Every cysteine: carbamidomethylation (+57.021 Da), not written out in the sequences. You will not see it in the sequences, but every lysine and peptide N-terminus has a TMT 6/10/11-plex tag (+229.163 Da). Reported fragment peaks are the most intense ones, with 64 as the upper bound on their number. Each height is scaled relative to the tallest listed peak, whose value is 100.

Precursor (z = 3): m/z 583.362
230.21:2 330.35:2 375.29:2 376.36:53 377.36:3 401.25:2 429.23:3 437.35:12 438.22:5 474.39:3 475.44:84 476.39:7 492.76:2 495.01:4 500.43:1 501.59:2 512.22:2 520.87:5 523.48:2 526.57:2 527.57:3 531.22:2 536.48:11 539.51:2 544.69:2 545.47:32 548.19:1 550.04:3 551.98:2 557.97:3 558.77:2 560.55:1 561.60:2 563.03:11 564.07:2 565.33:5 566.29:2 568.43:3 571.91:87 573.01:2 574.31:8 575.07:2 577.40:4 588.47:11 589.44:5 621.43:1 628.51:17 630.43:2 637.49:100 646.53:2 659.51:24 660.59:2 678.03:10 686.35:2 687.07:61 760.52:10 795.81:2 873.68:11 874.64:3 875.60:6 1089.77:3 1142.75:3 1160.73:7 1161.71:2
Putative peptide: VFIGNLN[Deamidated]TALVK, probability 90% / VFIGNLN[Deamidated]TAIVK, probability 5%
Share of listed intensity explained: 55% | Backbone bonds with an ion: 6 of 11 | Observed mass: 1747.064 Da
Peak assignments for the leading candidate: y1+ 376.36, y2+ 475.44, y3+ 588.47, y4+ 659.51, y4++ 330.35, y6+ 875.60, b2+ 476.39, b6+ 873.68, b6++ 437.35, b8+ 1089.77, b8++ 545.47, b9+ 1160.73, b11++ 687.07, b8-H2O++ 536.48, b11-H2O++ 678.03, b4-H2O+ or b10-H2O++ 628.51, b5+ or y5+ 760.52, y1+ iso1 377.36, y4+ iso1 660.59, b6+ iso1 874.64, b9+ iso1 1161.71

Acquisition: The sample was taken from Homo sapiens. Conditions of this sample: run type: fraction series; strain: Jurkat; material: cells; health: T-cell acute lymphoblastic leukemia cell line; time: 4 hours; tmt channels: vehicle (DMSO) x3, ALV1 1 µM, ALV2 1 µM; fraction: 18. Protease: trypsin. Spectra from Orbitrap Fusion Lumos, fragmentation method CID. Low-resolution MS/MS; allow 0.5 m/z on fragment masses.